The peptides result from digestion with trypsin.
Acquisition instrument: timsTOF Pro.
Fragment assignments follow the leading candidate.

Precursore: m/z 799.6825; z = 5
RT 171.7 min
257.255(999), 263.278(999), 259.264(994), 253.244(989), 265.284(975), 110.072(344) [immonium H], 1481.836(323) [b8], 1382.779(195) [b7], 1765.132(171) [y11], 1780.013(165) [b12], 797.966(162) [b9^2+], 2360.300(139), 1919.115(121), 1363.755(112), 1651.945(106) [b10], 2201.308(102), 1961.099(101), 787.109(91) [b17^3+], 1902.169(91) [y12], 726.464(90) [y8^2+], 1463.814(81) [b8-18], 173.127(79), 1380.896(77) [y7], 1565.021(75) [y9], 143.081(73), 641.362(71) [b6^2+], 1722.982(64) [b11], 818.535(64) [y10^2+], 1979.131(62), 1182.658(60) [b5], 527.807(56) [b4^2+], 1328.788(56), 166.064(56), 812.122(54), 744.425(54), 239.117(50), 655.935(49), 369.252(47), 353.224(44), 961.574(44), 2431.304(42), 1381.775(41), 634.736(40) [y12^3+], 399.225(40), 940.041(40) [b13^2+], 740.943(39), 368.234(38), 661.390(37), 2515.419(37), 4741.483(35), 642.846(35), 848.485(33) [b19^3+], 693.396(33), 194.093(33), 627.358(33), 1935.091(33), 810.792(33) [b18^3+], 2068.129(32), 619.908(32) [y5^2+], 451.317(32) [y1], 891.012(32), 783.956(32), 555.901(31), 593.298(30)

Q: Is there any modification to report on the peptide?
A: Yes, this peptide has a TMTpro tag on the N-terminus, a TMTpro tag on K2, a TMTpro tag on K26 and a TMTpro tag on K27.

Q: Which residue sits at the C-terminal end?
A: Residue: lysine (K).

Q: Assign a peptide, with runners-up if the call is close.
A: [TMTpro]-SK[TMTpro]DDQVTVIGAGVTLHEALAAAELLK[TMTpro]K[TMTpro], high

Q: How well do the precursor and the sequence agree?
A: Theoretical m/z = 799.6797, thus error = +3.5 ppm.

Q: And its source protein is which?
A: Transketolase (Tkt, G3GUU5), residues 498 to 524.